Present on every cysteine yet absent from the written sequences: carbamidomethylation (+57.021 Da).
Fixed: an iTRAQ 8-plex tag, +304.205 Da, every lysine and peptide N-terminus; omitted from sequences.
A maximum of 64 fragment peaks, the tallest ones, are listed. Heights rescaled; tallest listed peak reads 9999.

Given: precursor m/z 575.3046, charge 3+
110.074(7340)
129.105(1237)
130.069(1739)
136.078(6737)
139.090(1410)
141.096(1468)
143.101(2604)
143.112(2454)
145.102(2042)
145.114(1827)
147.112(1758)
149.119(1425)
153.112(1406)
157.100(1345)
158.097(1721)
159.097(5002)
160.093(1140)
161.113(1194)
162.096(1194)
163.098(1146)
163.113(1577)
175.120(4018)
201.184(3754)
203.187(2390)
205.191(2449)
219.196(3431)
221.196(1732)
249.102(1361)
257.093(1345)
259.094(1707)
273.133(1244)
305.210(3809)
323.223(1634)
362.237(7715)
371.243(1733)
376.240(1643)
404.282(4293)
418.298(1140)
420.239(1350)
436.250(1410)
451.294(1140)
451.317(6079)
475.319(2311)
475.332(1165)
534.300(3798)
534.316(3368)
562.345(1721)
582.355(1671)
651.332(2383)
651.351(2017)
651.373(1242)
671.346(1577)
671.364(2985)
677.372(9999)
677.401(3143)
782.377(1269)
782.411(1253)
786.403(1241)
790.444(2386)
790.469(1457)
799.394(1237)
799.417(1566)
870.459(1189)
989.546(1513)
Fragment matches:
y(1) +R 175.120
b(1) +G 362.237
b(2) +I 475.319
b(3) +S 562.345
b(4) +D 677.372
b(5) +L 790.469
b(7) +AQ 989.546
y(3)-CH4SO 371.243
y(4)-CH4SO 534.300
y(5)-CH4SO 671.364
y(6)-CH4SO 799.417
y(7)-CH4SO 870.459
imm H 110.074
imm Y 136.078
Likeliest peptide: GISDLAQHYLM(ox)R [95%]
Modifications: oxidation on M11; Chemical formula: C68[13C]7H122N21[15N]O22S; Theoretical neutral mass: 1722.9030 Da; Error: -6.4 ppm; Share of listed intensity explained: 35%; Species: Felis catus

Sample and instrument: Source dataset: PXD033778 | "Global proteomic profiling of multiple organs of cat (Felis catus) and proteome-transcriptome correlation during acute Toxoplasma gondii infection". Sample organism: Felis catus. Experimental condition: time: 7 days post-infection. The proteins had been digested by trypsin. Instrument used: TripleTOF 5600.